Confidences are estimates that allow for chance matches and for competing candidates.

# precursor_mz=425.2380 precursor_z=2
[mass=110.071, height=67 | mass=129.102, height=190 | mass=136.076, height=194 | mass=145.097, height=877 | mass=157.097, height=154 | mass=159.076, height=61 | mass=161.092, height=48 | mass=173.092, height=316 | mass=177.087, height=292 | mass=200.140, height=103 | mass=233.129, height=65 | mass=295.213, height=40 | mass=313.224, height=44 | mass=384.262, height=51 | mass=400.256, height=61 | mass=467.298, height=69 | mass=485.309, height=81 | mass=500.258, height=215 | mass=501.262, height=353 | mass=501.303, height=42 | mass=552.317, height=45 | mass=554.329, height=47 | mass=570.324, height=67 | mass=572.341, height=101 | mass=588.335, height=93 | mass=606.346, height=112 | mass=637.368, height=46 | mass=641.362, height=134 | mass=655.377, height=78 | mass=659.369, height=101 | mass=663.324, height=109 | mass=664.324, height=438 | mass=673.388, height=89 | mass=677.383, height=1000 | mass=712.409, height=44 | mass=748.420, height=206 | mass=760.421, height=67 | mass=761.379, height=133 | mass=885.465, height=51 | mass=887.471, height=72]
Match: TAAKLSTSA 0.99
Molecular formula: C35H64N10O14
Theoretical neutral mass: 848.4603 Da
From protein: Ubiquitin-conjugating enzyme E2 E2 (UBE2E2, Q96LR5)
Position in protein: 49-57
Protein's organism: Homo sapiens
Precursor neutral mass: 848.461 Da
Residues the ladder does not order: K4-L5
Ions assigned: y2 at 177.087; y6 at 606.346; y7 at 677.383; y8 at 748.420; b2 at 173.092; b5 at 485.309; b6 at 572.341; b7 at 673.388; b8 at 760.421; y2-H2O at 159.076; y6-H2O at 588.335; y7-H2O at 659.369; b5-H2O at 467.298; b6-H2O at 554.329; b7-H2O at 655.377; a2 at 145.097; AK internal at 200.140; AKL internal at 313.224; AAKL internal at 384.262; AKLS internal at 400.256

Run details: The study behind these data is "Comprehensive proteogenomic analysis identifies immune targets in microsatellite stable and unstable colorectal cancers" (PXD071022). The sample was taken from Homo sapiens. The sample: material: primary tumor tissue (colon); clinical group: colorectal adenocarcinoma; extract: HLA class I peptides (W6/32 immunoprecipitation). Digestion protocol: none (no protease). Analysis was carried out on Orbitrap Ascend.